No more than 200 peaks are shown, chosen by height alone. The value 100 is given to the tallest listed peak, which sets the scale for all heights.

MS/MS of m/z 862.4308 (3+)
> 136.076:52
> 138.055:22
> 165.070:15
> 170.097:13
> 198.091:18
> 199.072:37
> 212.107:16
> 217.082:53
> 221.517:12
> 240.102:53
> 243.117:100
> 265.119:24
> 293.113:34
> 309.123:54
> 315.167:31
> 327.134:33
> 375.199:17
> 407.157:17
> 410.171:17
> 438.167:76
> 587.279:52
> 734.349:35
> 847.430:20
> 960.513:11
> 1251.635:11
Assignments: 375.20 is y3 +REA | 587.28 is y5 +PD | 734.35 is y6 +F | 847.43 is y7 +L | 960.51 is y8 +L | 1251.64 is y11 +SGF | 315.17 is b3 +NSL
Proposed peptide: NSLLGMEGANSIFSGFLLFPDREA
Confidence: strong
Monoisotopic mass: 2584.2632 Da | Precursor mass error: +2.9 ppm | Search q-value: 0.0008 | From protein: Adiponectin A (C1QB, F7BUV8) | Protein positions: 229-252 | Protein's organism: Equus caballus | Observed mass: 2584.271 Da

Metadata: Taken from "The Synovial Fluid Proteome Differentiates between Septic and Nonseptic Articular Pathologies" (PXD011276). The sample was sourced from Equus caballus. Synovial fluid treated with hyaluronidase, low-abundance proteins enriched with ProteoMiner beads, on-bead trypsin digestion with RapiGest; nano-LC C18 2 h gradient, Q Exactive HF positive DDA top12 HCD; Progenesis QI label-free quantification. Sample conditions: material: synovial fluid; health: healthy; collection: post mortem, abattoir; extract: ProteoMiner low-abundance protein enrichment, on-bead tryptic digest. Enzymatic digestion was performed using trypsin.